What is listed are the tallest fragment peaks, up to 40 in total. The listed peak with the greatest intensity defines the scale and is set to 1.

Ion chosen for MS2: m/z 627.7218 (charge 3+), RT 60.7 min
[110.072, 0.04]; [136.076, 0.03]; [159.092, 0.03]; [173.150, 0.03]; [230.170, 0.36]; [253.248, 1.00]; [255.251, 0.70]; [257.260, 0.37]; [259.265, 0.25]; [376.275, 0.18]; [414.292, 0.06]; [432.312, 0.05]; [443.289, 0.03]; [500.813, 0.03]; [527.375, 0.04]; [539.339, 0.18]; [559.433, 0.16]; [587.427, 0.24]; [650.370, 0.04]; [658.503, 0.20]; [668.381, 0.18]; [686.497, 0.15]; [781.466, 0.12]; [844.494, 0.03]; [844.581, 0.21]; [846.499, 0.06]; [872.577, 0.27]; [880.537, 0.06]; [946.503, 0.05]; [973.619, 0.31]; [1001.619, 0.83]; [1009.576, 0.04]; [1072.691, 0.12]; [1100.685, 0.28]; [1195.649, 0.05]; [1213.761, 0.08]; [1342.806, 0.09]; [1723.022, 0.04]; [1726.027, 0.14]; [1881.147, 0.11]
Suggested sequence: (tmt)-K(tmt)VWEVIEYK(tmt)
Estimated confidence: 99%
PTMs: a TMT 6/10/11-plex tag on the N-terminus, a TMT 6/10/11-plex tag on K1 and a TMT 6/10/11-plex tag on K9
Theoretical neutral mass: 1880.1380 Da
Precursor mass error: +3.0 ppm
Explained intensity: 60%
Bond coverage: 8 of 8
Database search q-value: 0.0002
Source protein: Aldose 1-epimerase (KIW84_010805, A0A9D4YN18)
Observed mass: 1880.144 Da
Order not shown by the fragments: none
Fragment assignments: 136.076 (imm Y); 159.092 (imm W); 230.170 (tag ion); 376.275 (y(1)); 539.339 (y(2)); 559.433 (a(1)); 587.427 (b(1)); 650.370 (y(3)-H2O); 658.503 (a(2)); 668.381 (y(3)); 686.497 (b(2)); 781.466 (y(4)); 844.581 (a(3)); 872.577 (b(3)); 880.537 (y(5)); 973.619 (a(4)); 1001.619 (b(4)); 1009.576 (y(6)); 1072.691 (a(5)); 1100.685 (b(5)); 1195.649 (y(7)); 1213.761 (b(6)); 1342.806 (b(7)); 1881.147 (p)

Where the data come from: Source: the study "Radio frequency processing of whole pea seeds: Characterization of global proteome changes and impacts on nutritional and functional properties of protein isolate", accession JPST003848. Species sampled: Lathyrus oleraceus subsp. oleraceus. Sample conditions: material: seed protein isolate. Proteins were proteolysed with trypsin. Measurements were performed with Q Exactive as the instrument.